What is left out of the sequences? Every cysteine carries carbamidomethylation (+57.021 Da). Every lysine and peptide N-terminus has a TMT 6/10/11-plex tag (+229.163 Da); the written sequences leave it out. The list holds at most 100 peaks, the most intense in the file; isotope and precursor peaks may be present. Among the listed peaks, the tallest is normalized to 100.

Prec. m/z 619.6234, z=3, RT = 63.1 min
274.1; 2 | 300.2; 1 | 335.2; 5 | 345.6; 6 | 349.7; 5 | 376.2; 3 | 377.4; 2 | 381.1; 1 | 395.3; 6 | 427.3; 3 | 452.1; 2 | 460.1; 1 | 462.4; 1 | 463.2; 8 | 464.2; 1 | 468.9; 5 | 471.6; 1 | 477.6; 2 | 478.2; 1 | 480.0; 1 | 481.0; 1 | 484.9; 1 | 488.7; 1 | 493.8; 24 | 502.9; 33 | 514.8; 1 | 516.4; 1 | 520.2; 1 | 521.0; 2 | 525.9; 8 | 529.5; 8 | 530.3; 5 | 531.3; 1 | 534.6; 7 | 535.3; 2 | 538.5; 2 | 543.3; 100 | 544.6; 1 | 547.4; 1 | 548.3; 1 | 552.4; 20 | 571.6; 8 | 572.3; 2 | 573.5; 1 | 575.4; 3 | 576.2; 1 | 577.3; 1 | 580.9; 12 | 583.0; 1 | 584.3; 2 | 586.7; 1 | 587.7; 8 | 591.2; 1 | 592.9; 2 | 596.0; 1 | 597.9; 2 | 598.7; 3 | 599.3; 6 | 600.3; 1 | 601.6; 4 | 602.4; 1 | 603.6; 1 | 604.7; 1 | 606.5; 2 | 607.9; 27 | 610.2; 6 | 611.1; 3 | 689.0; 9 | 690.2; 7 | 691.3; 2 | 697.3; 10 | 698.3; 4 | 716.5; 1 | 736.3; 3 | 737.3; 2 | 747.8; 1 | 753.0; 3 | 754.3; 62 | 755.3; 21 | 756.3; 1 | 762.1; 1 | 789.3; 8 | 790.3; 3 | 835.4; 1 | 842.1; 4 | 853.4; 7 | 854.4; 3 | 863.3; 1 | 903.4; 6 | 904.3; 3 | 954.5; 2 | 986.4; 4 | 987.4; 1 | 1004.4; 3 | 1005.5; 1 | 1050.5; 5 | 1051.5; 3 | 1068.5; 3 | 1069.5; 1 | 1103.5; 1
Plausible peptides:
- N[Deamidated]GQCVNTVGSFQCR (85%)
- NGQ[Deamidated]CVNTVGSFQCR (10%)
Positional isomers that this scan does not fully resolve.
Theoretical neutral mass: 1855.8508 Da; Precursor error: -1.3 ppm; Backbone bonds with an ion: 8 of 13; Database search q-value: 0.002; Species: Mus musculus
Labelled peaks (best match):
y2 335.2
y7 2+ 427.3
y3 463.2
y3 M+1 464.2
b7-H2O 2+ 493.8
b7 2+ 502.9
b8-H2O 2+ 543.3
b8 2+ 552.4
b9 2+ 580.9
y4 610.2
y4 M+1 611.1
b11-H2O 2+ 689.0
y5 697.3
y5 M+1 698.3
y6-H2O 736.3
y6-H2O M+1 737.3
y6 754.3
y6 M+1 755.3
b5 789.3
b5 M+1 790.3
y7 853.4
y7 M+1 854.4
b6 903.4
b6 M+1 904.3
y8 954.5
b7-H2O 986.4
b7-H2O M+1 987.4
b7 1004.4
b7 M+1 1005.5
y9-H2O 1050.5
y9-H2O M+1 1051.5
y9 1068.5
y9 M+1 1069.5

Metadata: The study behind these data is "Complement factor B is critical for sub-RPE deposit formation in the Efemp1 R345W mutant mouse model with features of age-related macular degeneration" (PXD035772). Taxonomy: Mus musculus. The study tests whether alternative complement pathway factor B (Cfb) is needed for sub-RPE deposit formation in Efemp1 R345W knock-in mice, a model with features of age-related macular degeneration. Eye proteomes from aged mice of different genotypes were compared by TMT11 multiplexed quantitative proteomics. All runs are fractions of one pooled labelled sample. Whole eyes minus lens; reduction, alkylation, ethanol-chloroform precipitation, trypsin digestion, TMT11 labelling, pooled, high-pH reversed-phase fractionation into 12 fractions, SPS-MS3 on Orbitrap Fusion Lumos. Protein cleavage by trypsin. Setup: Orbitrap Fusion Lumos, CID. Low-resolution MS/MS; allow 0.5 m/z on fragment masses.